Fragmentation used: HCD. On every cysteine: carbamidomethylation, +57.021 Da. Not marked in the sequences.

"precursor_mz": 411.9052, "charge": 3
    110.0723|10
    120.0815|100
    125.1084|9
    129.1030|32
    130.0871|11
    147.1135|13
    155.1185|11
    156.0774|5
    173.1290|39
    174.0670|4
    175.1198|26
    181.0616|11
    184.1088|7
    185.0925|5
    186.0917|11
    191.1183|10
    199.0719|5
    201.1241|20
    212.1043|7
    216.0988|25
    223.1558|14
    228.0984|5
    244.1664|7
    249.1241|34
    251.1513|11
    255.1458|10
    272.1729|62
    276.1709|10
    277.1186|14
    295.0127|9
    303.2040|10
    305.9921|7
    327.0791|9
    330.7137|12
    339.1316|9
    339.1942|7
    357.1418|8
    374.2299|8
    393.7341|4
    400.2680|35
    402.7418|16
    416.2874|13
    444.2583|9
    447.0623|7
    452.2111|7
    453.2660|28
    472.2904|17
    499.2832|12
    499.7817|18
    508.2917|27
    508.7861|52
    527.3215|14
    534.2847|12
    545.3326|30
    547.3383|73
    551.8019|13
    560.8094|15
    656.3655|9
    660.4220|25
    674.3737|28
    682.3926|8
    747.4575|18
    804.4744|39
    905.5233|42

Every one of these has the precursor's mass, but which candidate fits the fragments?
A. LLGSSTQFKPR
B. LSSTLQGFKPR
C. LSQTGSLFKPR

Answer: C (LSQTGSLFKPR). b and y ions matched to peaks: 5 for A, 6 for B and 14 for C.

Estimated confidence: almost certain
Identified fragments: 120.08 (imm F) | 173.13 (a2) | 175.12 (y1) | 201.12 (b2) | 216.10 (internal SQ) | 255.15 (y2-17) | 272.17 (y2) | 276.17 (internal FK) | 330.71 (y5^2) | 374.23 (y6^2) | 393.73 (y7-18^2) | 400.27 (y3) | 402.74 (y7^2) | 444.26 (y8-18^2) | 453.27 (y8^2) | 508.29 (y9-18^2) | 508.79 (y9-17^2) | 547.34 (y4) | 551.80 (y10-18^2) | 560.81 (y10^2) | 660.42 (y5) | 747.46 (y6) | 804.47 (y7) | 905.52 (y8)